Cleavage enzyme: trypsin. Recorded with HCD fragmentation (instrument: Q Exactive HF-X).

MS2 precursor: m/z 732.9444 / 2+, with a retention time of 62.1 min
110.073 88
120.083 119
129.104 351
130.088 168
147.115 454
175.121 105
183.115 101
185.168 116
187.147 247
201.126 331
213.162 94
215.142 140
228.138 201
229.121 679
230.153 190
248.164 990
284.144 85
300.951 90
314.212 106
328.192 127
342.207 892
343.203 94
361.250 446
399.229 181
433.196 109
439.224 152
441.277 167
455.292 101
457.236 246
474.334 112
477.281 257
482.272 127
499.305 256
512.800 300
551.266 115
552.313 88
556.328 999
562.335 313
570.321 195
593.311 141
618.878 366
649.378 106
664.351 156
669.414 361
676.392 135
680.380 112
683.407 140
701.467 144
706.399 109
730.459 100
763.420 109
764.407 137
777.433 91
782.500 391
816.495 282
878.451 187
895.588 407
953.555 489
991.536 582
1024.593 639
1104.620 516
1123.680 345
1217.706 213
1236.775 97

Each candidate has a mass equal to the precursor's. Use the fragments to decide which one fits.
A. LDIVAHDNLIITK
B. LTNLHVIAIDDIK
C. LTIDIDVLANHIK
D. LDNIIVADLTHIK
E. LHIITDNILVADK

Answer: A
Matched b and y ions per candidate: 22 for A, 3 for B, 4 for C, 5 for D and 2 for E.

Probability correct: 0.90
Interpreted peaks:
110.073,H immonium
129.104,y1-H2O
130.088,y1-NH3
147.115,y1
185.168,internal IV-CO
187.147,internal IT-CO
201.126,a2
213.162,internal IV
215.142,internal IT
228.138,internal NL
229.121,b2
230.153,y2-H2O
248.164,y2
314.212,a3
328.192,internal DIV
342.207,b3
361.250,y3
399.229,internal DIVA
441.277,b4
474.334,y4
477.281,y8^2
512.800,y9^2
562.335,y10^2
618.878,y11^2
649.378,b6
676.392,y12^2
701.467,y6
764.407,b7
816.495,y7
878.451,b8
953.555,y8
991.536,b9
1024.593,y9
1104.620,b10
1217.706,b11